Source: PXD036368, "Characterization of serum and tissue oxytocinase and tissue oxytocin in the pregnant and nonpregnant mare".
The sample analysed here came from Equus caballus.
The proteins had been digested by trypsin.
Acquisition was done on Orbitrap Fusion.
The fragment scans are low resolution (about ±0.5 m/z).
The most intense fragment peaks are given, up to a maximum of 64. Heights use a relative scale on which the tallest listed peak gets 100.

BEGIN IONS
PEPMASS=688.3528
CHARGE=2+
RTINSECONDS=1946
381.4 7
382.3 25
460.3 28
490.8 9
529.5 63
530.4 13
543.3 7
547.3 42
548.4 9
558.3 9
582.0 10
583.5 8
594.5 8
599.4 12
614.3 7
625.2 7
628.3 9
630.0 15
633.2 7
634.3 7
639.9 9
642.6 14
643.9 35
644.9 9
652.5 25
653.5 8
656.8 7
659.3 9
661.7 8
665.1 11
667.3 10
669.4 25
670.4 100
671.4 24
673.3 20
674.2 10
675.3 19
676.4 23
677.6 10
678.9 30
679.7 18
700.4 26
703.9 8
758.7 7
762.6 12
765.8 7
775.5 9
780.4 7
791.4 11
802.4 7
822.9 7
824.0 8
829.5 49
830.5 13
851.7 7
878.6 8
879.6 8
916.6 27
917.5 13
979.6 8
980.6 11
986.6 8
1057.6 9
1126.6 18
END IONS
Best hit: LMDKIVESPLC(cam)A
Conf.: 99%
Monoisotopic mass: 1374.6887 Da; Intensity explained: 32%; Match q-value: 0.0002; From protein: Uteroglobin (SCGB1A1A, I1VZ96); Precursor neutral mass: 1374.691 Da; Order taken from the database: L1-I5, P9-L10
Peak annotations: 829.5 b7; 547.3 y5; 643.9 b11++; 678.9 precursor-H2O++; 460.3 y4; 916.6 b8; 700.4 b6; 676.4 y6; 1126.6 b10; 917.5 b8 13C; 830.5 b7 13C; 548.4 y5 13C; 775.5 y7